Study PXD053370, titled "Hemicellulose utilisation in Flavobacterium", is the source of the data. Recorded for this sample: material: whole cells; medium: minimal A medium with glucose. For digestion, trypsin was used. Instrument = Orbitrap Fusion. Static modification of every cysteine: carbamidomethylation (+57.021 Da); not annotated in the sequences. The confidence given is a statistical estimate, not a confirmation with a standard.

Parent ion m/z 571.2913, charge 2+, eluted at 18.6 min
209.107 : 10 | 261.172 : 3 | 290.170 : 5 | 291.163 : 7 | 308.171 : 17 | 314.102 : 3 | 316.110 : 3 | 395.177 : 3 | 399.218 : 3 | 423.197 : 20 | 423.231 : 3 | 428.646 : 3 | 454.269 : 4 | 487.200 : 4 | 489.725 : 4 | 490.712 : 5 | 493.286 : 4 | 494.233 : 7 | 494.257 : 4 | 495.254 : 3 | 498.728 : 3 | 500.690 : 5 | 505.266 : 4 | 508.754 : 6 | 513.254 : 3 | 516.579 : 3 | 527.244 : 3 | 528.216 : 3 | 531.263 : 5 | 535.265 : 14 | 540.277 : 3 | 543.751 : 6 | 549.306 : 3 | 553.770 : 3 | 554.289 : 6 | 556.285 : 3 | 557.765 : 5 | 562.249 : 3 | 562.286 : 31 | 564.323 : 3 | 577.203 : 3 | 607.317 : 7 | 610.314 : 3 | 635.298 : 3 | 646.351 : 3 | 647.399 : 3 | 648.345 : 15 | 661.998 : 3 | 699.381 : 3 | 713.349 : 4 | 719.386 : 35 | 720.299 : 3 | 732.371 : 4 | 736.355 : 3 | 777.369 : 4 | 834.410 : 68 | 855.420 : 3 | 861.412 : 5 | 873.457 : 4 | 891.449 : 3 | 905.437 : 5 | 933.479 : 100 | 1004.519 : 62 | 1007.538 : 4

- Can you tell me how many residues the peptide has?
  The peptide is 11 residues long.

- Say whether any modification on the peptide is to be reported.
  None.

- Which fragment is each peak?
  933.48 -> y9, 834.41 -> y8, 1004.52 -> y10, 719.39 -> y7, 562.29 -> precursor-H2O 2+, 423.20 -> b4, 308.17 -> b3, 648.35 -> y6, 535.27 -> y5, 607.32 -> b6, 494.23 -> b5

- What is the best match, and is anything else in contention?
  HAVDAITAGMR
Assignment confidence: 0.99
Competing matches: none found

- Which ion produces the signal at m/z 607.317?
  m/z 607.317 corresponds to b6, i.e. the first 6 residues (HAVDAI), charge 1+.

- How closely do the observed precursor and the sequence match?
  The theoretical value, m/z 571.2928, yields a relative error of -2.6 ppm.

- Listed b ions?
  b3, b4, b5 and b6.

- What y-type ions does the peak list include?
  y5, y6, y7, y8, y9 and y10.